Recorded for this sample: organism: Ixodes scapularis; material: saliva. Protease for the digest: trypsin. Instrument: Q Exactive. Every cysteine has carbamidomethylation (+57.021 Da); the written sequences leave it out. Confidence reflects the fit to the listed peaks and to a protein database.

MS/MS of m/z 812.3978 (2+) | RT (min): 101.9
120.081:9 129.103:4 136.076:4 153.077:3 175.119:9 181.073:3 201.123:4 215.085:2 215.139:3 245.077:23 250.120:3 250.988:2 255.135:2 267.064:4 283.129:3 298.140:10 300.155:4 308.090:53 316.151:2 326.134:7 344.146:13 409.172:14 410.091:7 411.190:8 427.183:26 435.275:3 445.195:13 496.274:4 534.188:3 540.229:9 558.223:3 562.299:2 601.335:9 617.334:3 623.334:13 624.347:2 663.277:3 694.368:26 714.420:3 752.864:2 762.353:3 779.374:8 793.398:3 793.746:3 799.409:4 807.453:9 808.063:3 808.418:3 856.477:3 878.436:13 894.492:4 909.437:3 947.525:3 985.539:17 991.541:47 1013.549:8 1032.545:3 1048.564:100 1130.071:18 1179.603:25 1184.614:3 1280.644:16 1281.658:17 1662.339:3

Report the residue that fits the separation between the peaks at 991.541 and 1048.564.
Gap 57.023: glycine (G), residue mass 57.021.

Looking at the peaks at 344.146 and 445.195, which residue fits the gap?
Gap of 101.049 observed, consistent with residue mass 101.048 for threonine (T).

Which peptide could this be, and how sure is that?
- EDVTMGPSIAGMFLR, 99%

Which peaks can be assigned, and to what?
y1 = 175.119 | y3 = 435.275 | y5 = 623.334 | y6 = 694.368 | y7 = 807.453 | y8 = 894.492 | y9 = 991.541 | y9^2 = 496.274 | y10 = 1048.564 | y11 = 1179.603 | y12 = 1280.644 | b2 = 245.077 | b3 = 344.146 | b4 = 445.195 | b3-H2O = 326.134 | b4-H2O = 427.183 | b5-H2O = 558.223 | a3 = 316.151 | int(VT) = 201.123 | imm. F = 120.081 | y12 isotope = 1281.658